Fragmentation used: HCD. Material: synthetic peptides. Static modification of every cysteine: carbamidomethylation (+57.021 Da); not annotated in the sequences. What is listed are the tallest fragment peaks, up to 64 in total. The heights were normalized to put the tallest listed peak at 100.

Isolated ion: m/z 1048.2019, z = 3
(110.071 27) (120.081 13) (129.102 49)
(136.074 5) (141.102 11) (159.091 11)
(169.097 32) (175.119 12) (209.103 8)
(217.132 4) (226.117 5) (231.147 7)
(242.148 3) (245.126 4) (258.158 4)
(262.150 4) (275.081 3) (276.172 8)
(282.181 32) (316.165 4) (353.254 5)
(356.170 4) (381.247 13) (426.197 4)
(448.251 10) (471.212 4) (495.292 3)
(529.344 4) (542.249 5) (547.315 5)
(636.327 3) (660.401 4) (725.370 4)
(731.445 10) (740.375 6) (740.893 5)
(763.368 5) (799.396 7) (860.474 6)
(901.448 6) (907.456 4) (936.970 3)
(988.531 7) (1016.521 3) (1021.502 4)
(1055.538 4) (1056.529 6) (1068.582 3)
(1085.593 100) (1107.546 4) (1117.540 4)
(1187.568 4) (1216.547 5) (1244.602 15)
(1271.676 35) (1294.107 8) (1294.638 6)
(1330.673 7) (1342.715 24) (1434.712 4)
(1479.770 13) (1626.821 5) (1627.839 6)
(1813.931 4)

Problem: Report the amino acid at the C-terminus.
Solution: Residue: arginine (R).

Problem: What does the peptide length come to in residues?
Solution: The peptide has 27 residues.

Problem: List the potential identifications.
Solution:
* KFPAIVNCTAIDWFHAWPQEALVSVSR (0.99)

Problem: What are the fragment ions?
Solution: 110.071 imm. H; 120.081 imm. F; 141.102 internal PA-CO; 159.091 imm. W; 169.097 internal PA; 175.119 y1; 209.103 internal HA; 226.117 internal PQ; 245.126 y2-NH3; 258.158 b2-H2O; 262.150 y2; 275.081 internal NC; 276.172 b2; 282.181 internal PAI; 316.165 internal FPA; 356.170 internal FHA; 381.247 internal PAIV; 426.197 internal PQEA; 448.251 y4; 471.212 internal WFH; 495.292 internal PAIVN; 542.249 internal WFHA; 547.315 y5; 660.401 y6; 731.445 y7; 740.375 y13 2+; 860.474 y8; 988.531 y9; 1056.529 y18 2+; 1068.582 y10-NH3; 1085.593 y10; 1271.676 y11; 1330.673 b12; 1342.715 y12; 1479.770 y13; 1626.821 y14

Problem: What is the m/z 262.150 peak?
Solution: The peak at m/z 262.150 comes from y2, that is, the last 2 residues (SR), charge 1+.